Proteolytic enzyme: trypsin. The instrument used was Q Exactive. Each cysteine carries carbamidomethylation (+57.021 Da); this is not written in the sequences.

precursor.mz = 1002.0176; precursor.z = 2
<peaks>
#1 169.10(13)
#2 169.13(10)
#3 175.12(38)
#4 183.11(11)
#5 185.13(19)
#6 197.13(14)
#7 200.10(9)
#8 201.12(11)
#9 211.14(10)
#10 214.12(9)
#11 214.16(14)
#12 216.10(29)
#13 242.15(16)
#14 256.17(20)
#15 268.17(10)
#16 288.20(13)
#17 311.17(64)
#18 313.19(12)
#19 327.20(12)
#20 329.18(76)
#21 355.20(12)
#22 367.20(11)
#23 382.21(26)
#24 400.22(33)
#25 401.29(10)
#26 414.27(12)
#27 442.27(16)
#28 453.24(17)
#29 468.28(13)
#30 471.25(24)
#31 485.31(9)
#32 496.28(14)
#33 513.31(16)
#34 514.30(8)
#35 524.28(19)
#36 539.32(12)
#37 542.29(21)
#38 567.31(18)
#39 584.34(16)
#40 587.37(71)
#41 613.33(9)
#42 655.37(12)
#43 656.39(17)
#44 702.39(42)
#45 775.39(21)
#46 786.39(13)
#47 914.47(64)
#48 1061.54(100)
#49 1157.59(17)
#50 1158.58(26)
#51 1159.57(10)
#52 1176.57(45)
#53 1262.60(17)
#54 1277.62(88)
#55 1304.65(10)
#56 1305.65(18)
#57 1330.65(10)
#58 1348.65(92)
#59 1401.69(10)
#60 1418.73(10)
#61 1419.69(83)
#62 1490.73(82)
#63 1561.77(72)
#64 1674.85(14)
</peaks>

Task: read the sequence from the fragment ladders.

The precursor appears at m/z 1002.0176 with charge 2+; its neutral mass is 2002.021 Da.

y series | from C-terminus | start H2O + H+ (19.018):
y1 175.12: +156.10 = R
y2 288.20: +113.08 = L/I
y3 401.29: +113.09 = L/I
y4 587.37: +186.08 = W
y5 702.39: +115.02 = D
y7 914.47: +212.08 = maybe D + P; order not shown
y8 1061.54: +147.07 = F
y9 1176.57: +115.03 = D
y10 1277.62: +101.05 = T
y11 1348.65: +71.03 = A
y12 1419.69: +71.04 = A
y13 1490.73: +71.04 = A
y14 1561.77: +71.04 = A
y15 1674.85: +113.08 = L/I
Whole peptide (MH+) minus the last y ion: 328.18 = a gap, not read here

Here is the b series, read from the N-terminus and starting from a proton (1.007):
b2 201.12: +200.11 = maybe L/I + S, or T + V; order not shown
b3 329.18: +128.06 = Q
b4 442.27: +113.09 = L/I
b5 513.31: +71.04 = A
b6 584.34: +71.03 = A
b7 655.37: +71.03 = A

These singly charged ions give only part of the sequence: [200.11 Da]QLAAAATDF[212.08 Da]DWLLR. Any L could be I.

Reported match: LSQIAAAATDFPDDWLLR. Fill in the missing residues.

LS weighs 200.116, for the gap of 200.11.
PD weighs 212.080, for the gap of 212.08.
Peptide mass: 2002.016 Da (calculated).

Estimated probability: 0.99
Assigned peaks: 175.12 [y1] | 288.20 [y2] | 401.29 [y3] | 587.37 [y4] | 702.39 [y5] | 914.47 [y7] | 1061.54 [y8] | 1176.57 [y9] | 1277.62 [y10] | 1348.65 [y11] | 1419.69 [y12] | 1490.73 [y13] | 1561.77 [y14] | 1674.85 [y15] | 201.12 [b2] | 329.18 [b3] | 442.27 [b4] | 513.31 [b5] | 584.34 [b6] | 655.37 [b7] | 1330.65 [y11-H2O] | 1401.69 [y12-H2O] | 183.11 [b2-H2O] | 311.17 [b3-H2O] | 496.28 [b5-NH3] | 567.31 [b6-NH3] | 414.27 [a4] | 485.31 [a5] | 185.13 [internal IA] | 214.12 [internal AAA] | 214.16 [internal QI-CO] | 216.10 [internal SQ] | 242.15 [internal QI] | 256.17 [internal IAA] | 313.19 [internal QIA] | 327.20 [internal IAAA] | 400.22 [internal SQIA]